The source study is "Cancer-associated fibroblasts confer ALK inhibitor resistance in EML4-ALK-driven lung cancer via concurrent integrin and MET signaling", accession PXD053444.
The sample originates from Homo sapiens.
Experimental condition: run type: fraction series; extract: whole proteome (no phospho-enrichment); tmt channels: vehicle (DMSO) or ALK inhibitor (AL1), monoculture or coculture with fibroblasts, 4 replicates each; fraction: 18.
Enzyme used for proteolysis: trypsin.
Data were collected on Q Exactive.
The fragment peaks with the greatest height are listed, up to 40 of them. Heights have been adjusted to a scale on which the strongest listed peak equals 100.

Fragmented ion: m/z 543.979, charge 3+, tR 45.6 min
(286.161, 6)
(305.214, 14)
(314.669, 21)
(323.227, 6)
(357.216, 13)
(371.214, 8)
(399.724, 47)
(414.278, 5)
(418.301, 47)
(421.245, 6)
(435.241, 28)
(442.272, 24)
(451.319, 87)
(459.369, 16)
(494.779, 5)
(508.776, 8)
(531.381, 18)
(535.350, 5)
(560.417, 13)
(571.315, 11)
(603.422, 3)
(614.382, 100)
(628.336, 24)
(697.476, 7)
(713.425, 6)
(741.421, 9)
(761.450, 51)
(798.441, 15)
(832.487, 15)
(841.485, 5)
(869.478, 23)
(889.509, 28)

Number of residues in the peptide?
Its length is 9 residues.

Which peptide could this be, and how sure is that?
1. (tmtpro)-HEGLGAFYK(tmtpro) (0.99)

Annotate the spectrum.
451.319 is y1 | 614.382 is y2 | 761.450 is y3 | 832.487 is y4 | 889.509 is y5 | 442.272 is b1 | 571.315 is b2 | 286.161 is b2++ | 628.336 is b3 | 314.669 is b3++ | 741.421 is b4 | 371.214 is b4++ | 798.441 is b5 | 399.724 is b5++ | 869.478 is b6 | 435.241 is b6++ | 508.776 is b7++ | 414.278 is a1 | 713.425 is a4 | 841.485 is a6 | 305.214 is cleaved tag

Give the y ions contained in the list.
y1, y2, y3, y4 and y5.

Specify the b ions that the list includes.
b1, b2, b3, b4, b5, b6 and b7.

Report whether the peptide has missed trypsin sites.
No missed sites.